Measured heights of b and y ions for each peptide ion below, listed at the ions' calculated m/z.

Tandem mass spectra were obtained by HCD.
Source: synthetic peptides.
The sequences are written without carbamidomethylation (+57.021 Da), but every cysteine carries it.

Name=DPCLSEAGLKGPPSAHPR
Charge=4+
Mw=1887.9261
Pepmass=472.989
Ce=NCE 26
#Ion m/z|INTENSITY|annotation
175.119|7|y1+
205.119|9|y3++
213.087|20|b2+
240.638|2|y4++
272.172|34|y2+
316.179|5|y9+++
332.680|2|y6++
372.881|7|y11+++
373.118|39|b3+
381.206|11|y7++
396.560|52|y12+++
409.231|18|y3+
409.717|20|y8++
439.574|14|y13+++
468.585|100|y14+++
473.764|48|y9++
480.268|11|y4+
486.202|11|b4+
506.279|45|y15+++
530.307|5|y10++
539.928|5|b16+++
558.817|36|y11++
559.623|59|y16+++
564.771|9|b11++
567.300|16|y5+
573.234|5|b5+
591.974|5|y17+++
594.336|59|y12++
658.857|34|y13++
664.353|20|y6+
702.276|5|b6+
702.373|89|y14++
758.915|5|y15++
761.405|7|y7+
818.427|14|y8+
830.335|5|b8+
//

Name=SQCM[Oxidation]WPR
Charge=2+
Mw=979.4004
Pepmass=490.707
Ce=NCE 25
#Ion m/z|INTENSITY|annotation
175.119|9|y1+
216.098|45|b2+
272.172|38|y2+
376.129|7|b3+
383.162|16|y5++
447.191|9|y6++
458.251|23|y3+
523.164|4|b4+
605.286|19|y4+
709.243|3|b5+
765.317|100|y5+
//

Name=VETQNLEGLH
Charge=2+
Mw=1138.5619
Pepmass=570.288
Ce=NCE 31
#Ion m/z|INTENSITY|annotation
156.077|100|y1+
229.118|10|b2+
269.161|11|y2+
326.182|50|y3+
330.166|6|b3+
405.709|8|y7++
455.225|44|y4+
456.233|7|y8++
458.225|5|b4+
520.754|17|y9++
568.309|23|y5+
572.267|3|b5+
682.352|56|y6+
685.352|4|b6+
810.410|41|y7+
871.416|3|b8+
911.458|7|y8+
1040.501|29|y9+
//